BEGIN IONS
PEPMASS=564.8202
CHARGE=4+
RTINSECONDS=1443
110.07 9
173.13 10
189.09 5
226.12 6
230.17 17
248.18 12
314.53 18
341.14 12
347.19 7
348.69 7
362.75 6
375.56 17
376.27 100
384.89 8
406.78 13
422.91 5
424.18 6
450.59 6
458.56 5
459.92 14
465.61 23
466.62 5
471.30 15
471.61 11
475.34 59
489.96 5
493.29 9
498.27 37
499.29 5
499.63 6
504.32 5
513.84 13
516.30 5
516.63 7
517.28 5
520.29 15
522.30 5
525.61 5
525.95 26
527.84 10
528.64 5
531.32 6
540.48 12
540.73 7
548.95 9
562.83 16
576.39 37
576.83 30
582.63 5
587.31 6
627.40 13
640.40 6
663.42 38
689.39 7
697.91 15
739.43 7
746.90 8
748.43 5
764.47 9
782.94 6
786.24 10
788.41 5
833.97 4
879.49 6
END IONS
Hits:
1. [+229.1629]-RK[+229.1629]S[+79.9663]ELPQDTSTVK[+229.1629]: 0.99
Modified residues: a TMT 6/10/11-plex tag on the N-terminus, a TMT 6/10/11-plex tag on K2, phosphorylation on S3 and a TMT 6/10/11-plex tag on K13; Molecular formula: C86[13C]12H170N22[15N]3O32P; Error: +1.0 ppm; Matched intensity: 59%; Bond coverage: 8 of 12; From protein: Serine/threonine protein phosphatase 2A regulatory subunit (ppp2r5cb, A4QP33); Position in protein: 548-560; Neutral mass: 2255.252 Da
Ions assigned:
| m/z | ion |
|---|---|
| 376.27 | y1 |
| 475.34 | y2 |
| 663.42 | y4 |
| 498.27 | b8 3+ |
| 576.39 | y3 |
| 576.83 | b5 2+ |
| 230.17 | intact tag |
| 471.30 | b4-H3PO4 2+ |
| 697.91 | b8-H3PO4 2+ |
| 520.29 | b4 2+ |
| 459.92 | b7 3+ |
| 406.78 | b3-H3PO4 2+ |
| 341.14 | internal PQD |
| 527.84 | b5-H3PO4 2+ |
| 764.47 | y5 |
| 746.90 | b8 2+ |
| 384.89 | b5 3+ |
| 347.19 | b4 3+ |
| 689.39 | b7 2+ |
| 226.12 | internal PQ |
| 640.40 | b7-H3PO4 2+ |
| 879.49 | y6 |
| 748.43 | b9-H3PO4 2+ |
| 788.41 | b9-H2O 2+ |
| 189.09 | internal TS |

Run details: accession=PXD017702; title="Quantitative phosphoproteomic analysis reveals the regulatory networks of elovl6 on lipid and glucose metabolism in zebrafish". organism=Danio rerio. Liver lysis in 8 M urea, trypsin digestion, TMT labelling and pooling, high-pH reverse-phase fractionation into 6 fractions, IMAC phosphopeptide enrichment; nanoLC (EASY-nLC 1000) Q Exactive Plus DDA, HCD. Recorded for this sample: material: liver; extract: IMAC phosphopeptide enrichment; tmt mix: wild type and elovl6 knockout livers. Enzymatic digestion was performed using trypsin. Spectra were acquired by HCD fragmentation; the instrument was Q Exactive Plus.